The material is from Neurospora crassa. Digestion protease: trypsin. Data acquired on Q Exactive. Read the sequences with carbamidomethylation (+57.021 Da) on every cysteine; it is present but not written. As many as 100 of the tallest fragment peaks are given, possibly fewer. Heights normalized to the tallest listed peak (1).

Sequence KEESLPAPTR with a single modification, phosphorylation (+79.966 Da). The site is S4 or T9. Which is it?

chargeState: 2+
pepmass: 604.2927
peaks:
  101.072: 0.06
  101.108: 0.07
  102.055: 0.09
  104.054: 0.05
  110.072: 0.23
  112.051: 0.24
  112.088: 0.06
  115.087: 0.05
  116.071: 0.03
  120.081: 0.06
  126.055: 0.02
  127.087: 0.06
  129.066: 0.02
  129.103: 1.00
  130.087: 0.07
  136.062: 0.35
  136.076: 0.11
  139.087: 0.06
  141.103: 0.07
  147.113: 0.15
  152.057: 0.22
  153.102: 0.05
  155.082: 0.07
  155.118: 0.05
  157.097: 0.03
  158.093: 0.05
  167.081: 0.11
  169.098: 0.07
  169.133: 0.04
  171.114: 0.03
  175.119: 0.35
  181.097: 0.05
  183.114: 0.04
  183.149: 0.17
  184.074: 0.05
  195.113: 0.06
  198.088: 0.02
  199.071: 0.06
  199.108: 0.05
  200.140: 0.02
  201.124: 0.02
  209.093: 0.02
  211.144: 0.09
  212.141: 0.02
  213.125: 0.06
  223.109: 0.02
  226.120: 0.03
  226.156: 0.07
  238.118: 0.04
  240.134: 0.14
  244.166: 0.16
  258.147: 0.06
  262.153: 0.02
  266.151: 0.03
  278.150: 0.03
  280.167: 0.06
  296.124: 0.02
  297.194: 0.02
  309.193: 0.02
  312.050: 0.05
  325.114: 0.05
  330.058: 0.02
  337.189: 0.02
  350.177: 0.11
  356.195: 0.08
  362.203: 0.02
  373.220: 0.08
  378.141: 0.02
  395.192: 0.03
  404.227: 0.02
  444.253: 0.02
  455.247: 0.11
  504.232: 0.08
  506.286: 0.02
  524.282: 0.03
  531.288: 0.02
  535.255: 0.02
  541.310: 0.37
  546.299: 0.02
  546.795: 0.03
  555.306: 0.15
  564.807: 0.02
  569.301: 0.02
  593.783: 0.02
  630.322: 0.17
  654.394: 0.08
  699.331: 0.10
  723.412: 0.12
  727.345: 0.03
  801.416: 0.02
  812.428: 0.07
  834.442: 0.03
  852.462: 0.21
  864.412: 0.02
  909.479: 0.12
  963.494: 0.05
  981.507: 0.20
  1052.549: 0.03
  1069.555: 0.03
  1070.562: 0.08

The observation of y3 at 373.220, y5 at 541.310 and y6 at 654.394 is consistent with S4 and inconsistent with T9. The peptide is KEES(ph)LPAPTR; the site is S4.

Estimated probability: 90%
What each peak is: 101.108 [a1] | 102.055 [imm E] | 112.088 [imm R-NH3] | 158.093 [y1-NH3] | 175.119 [y1] | 240.134 [b2-H2O] | 258.147 [b2] | 262.153 [y5-H2O^2] | 266.151 [internal PAP] | 356.195 [y3-NH3] | 373.220 [y3] | 378.141 [internal S(ph)LP] | 444.253 [y4] | 524.282 [y5-NH3] | 541.310 [y5] | 555.306 [p-H3PO4^2] | 654.394 [y6] | 723.412 [y7-H3PO4] | 834.442 [b8-H3PO4] | 852.462 [y8-H3PO4] | 981.507 [y9-H3PO4]